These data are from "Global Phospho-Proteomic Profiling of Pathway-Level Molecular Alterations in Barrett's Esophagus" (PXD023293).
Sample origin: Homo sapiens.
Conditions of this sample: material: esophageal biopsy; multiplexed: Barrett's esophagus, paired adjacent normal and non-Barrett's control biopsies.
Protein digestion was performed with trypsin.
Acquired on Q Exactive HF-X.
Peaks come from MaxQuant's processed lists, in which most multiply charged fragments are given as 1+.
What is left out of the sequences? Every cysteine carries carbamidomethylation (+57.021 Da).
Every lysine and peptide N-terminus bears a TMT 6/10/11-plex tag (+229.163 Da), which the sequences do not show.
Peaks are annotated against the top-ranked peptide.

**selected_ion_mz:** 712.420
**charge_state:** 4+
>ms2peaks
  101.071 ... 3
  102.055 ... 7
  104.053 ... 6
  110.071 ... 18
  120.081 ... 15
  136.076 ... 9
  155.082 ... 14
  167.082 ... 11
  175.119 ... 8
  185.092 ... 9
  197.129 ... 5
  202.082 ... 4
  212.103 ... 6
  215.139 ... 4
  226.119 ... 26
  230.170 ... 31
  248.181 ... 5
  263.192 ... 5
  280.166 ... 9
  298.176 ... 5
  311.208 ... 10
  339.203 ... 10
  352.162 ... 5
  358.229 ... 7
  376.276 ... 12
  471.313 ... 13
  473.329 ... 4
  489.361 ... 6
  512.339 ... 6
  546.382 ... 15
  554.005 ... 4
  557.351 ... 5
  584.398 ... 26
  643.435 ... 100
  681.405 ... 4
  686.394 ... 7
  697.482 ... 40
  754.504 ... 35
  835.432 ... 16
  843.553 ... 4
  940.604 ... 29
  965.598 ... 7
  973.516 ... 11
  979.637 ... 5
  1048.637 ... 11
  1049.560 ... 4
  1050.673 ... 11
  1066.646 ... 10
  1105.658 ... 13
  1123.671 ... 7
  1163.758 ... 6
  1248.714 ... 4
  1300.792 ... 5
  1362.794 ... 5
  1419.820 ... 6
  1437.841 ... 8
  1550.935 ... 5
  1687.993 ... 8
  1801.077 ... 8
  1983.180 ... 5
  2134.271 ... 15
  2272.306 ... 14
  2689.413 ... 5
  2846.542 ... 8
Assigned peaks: y4 643.44; b4 697.48; b5 754.50; cleaved tag 230.17; y7 940.60; b3 584.40; int. PGA 226.12; y3 546.38; int. GP 155.08; b9-H2O 1105.66; b2 471.31; b8-H2O 1048.64; int. PS-H2O 167.08; int. PGAL 339.20; b8 1066.65; int. LPS-H2O 280.17; int. PS 185.09; b13 1437.84; b1 358.23; b9 1123.67; b7 965.60; int. PGK 512.34; b13-H2O 1419.82; immonium M 104.05; y2 489.36; int. PN 212.10; b12-H2O 1362.79; int. LPS 298.18; y6 843.55; int. SGG 202.08; immonium Q 101.07
ID: QILLGPNTGLSGGMPGALPSLPGKI
Conf.: high
Modified residues: only the fixed ones | Bond coverage: 14 of 24